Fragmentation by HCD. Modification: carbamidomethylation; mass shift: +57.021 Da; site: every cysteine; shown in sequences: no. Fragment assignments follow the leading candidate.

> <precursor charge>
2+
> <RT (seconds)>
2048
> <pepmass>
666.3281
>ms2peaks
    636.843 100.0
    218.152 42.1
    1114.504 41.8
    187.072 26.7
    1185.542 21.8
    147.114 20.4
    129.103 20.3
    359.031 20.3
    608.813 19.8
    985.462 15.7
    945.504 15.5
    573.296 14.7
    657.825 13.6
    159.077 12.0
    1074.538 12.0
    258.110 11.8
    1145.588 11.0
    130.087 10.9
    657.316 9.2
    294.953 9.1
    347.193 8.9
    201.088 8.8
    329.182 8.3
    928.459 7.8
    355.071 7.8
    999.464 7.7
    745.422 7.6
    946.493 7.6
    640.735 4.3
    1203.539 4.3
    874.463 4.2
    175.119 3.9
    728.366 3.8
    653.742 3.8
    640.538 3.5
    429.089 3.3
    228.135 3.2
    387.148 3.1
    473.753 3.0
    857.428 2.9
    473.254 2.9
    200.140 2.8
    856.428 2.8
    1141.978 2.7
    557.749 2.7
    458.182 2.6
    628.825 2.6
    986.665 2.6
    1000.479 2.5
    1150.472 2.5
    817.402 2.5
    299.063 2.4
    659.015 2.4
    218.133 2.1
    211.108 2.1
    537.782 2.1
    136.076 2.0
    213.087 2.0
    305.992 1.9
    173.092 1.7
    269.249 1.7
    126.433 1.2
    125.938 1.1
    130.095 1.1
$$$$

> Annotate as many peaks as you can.
y1 147.114
y2 218.152
y3 347.193
y6 745.422
y7 874.463
y8 945.504
y8^2 473.254
y9 1074.538
y9^2 537.782
y10 1145.588
y10^2 573.296
y11^2 608.813
b2 187.072
b3 258.110
b4 387.148
b5 458.182
b8 856.428
b9 985.462
b10 1114.504
b10^2 557.749
b11 1185.542
y1-18 129.103
y1-17 130.087
y2-18 200.140
y3-18 329.182
y7-17 857.428
a2 159.077
precursor-18^2 657.316
precursor-17^2 657.825
int. AE-28 173.092
int. AE 201.088
y8^2 M+1 473.753

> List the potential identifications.
DAAEAERLEEAK 99%

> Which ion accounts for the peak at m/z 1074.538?
Ion y9 is the peak at m/z 1074.538: the last 9 residues (EAERLEEAK), charge 1+.

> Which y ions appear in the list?
y1, y2, y3, y6, y7, y8, y9, y10 and y11.

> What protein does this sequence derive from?
ADP-ribosylation factor-like protein 4D (ARL4D, P49703), residues 102 to 113.